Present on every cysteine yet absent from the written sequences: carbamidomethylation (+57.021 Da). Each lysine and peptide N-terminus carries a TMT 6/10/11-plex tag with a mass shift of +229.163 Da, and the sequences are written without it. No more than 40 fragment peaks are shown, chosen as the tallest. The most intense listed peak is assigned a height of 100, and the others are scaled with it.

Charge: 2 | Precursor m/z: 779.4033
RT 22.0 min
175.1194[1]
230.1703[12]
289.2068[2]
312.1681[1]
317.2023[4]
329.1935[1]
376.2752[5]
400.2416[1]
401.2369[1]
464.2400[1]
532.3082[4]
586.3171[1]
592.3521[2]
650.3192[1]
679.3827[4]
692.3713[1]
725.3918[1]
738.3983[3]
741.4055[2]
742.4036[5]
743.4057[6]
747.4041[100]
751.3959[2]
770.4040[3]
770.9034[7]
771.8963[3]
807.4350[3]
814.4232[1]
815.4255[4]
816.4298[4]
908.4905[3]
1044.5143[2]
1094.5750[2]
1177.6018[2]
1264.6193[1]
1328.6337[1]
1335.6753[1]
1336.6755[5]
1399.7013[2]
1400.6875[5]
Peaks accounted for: 230.1703 -> tag ion | 289.2068 -> a1 | 317.2023 -> b1 | 376.2752 -> y1 | 400.2416 -> b2-CH4SO | 464.2400 -> b2 | 586.3171 -> b3-CH4SO | 592.3521 -> y3 | 650.3192 -> b3 | 679.3827 -> y4 | 747.4041 -> parent-CH4SO++ | 770.4040 -> parent-H2O++ | 807.4350 -> y5 | 815.4255 -> b5-CH4SO | 908.4905 -> y6 | 1094.5750 -> y7 | 1177.6018 -> y8-CH4SO
Proposed peptides:
1. SM(ox)WTQSSEK: 99%
Modified residues: oxidation on M2
Molecular formula: C61[13C]8H110N14[15N]2O22S
Error: +0.6 ppm
Protein's organism: Rattus norvegicus
Observed mass: 1556.792 Da
Residues whose order the peaks leave open: S7-E8

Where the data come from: The sample is from Rattus norvegicus. The peptides result from digestion with trypsin. MS2 spectra: HCD, acquired on Q Exactive HF.